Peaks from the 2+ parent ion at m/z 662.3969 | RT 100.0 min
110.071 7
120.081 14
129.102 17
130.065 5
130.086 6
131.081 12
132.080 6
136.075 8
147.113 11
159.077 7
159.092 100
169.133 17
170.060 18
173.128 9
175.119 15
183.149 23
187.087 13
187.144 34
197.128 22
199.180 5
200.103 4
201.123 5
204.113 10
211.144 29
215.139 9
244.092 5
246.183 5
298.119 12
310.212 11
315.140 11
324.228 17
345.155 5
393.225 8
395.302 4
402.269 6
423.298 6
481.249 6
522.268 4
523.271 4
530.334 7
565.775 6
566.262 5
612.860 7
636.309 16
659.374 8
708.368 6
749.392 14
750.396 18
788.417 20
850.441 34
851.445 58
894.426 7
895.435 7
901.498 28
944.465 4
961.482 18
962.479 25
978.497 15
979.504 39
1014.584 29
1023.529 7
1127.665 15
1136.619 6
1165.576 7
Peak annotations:
| m/z | ion |
|---|---|
| 147.113 | y1+ |
| 246.183 | y2+ |
| 402.269 | y4+ |
| 530.334 | y5+ |
| 659.374 | y6+ |
| 788.417 | y7+ |
| 901.498 | y8+ |
| 1014.584 | y9+ |
| 1127.665 | y10+ |
| 612.860 | y11++ |
| 197.128 | b2+ |
| 310.212 | b3+ |
| 423.298 | b4+ |
| 129.102 | y1-H2O+ |
| 130.086 | y1-NH3+ |
| 169.133 | a2+ |
| 395.302 | a4+ |
| 324.228 | int. PLL |
ID: VPLLLEEQGVVK
P(correct): 99%
PTMs: none | Elemental formula: C61H106N14O18 | Share of listed intensity explained: 26% | Cleavages seen: 10 of 11 | From protein: CTP synthase 2 (Ctps2, P70303) | Stretches of unproven order: G9-V10
Probably mixed in: SAWQTLNEFAR [z=2] - b2+ 159.077, y1+ 175.119, b3+ 345.155, y3+ 393.225, y4+ 522.268, y5+ 636.309, y6+ 749.392, y7+ 850.441, y8+ 978.497

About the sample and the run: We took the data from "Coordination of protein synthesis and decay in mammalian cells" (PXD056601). Biological source: Mus musculus. FASP digestion (TCEP reduction, iodoacetamide alkylation, trypsin/LysC), C18 StageTip desalting; nanoLC on 50 cm C18 column, 150 min gradient, Orbitrap Exploris 480, data-dependent HCD acquisition, label-free quantification. The sample was digested using trypsin. Fragmentation by HCD; spectra measured on Orbitrap Exploris 480.